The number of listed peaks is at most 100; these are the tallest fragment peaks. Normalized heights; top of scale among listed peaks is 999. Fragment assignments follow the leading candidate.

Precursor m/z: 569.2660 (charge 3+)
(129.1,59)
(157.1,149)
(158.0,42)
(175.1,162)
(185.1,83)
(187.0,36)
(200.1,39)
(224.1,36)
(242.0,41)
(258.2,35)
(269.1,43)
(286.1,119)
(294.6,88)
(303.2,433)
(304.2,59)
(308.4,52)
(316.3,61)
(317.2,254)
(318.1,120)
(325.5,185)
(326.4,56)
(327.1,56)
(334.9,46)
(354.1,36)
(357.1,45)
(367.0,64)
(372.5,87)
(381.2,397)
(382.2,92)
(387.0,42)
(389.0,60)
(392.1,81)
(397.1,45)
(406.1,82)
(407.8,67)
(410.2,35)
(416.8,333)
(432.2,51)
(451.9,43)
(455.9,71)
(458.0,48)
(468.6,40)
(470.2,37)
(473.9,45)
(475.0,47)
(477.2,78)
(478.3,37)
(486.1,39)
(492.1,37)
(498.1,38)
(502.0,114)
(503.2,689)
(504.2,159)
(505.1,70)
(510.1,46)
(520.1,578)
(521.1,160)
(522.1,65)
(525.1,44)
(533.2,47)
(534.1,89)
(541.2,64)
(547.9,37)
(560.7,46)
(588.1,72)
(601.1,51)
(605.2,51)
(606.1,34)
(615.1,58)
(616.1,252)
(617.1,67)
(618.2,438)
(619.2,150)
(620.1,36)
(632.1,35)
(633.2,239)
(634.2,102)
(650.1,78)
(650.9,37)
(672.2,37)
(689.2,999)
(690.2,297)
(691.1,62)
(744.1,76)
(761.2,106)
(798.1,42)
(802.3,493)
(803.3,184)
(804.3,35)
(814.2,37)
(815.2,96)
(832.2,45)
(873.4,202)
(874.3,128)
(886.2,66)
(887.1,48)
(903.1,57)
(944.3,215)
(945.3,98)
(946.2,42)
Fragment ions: y1-H2O (157.1); y1 (175.1); y2-NH3 (286.1); y2 (303.2); y3 (432.2); y4-NH3 (486.1); y4 (503.2); y4 13C (504.2); y5 (618.2); y5 13C (619.2); y6-NH3 (672.2); y6 (689.2); y6 13C (690.2); y7 (802.3); y7 13C (803.3); y8 (873.4); y8 13C (874.3)
ID: QC(+57.02)SNLETAIADAEQR
Match probability: 98%
Formula: C67H112N22O28S | Monoisotopic mass: 1704.7737 Da | Intensity explained: 41% | Cleavages seen: 8 of 14 | Neutral mass: 1704.776 Da

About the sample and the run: Species of origin: Mus musculus. Instrument: Orbitrap Fusion Lumos. Fragment m/z values are accurate only to about 0.5.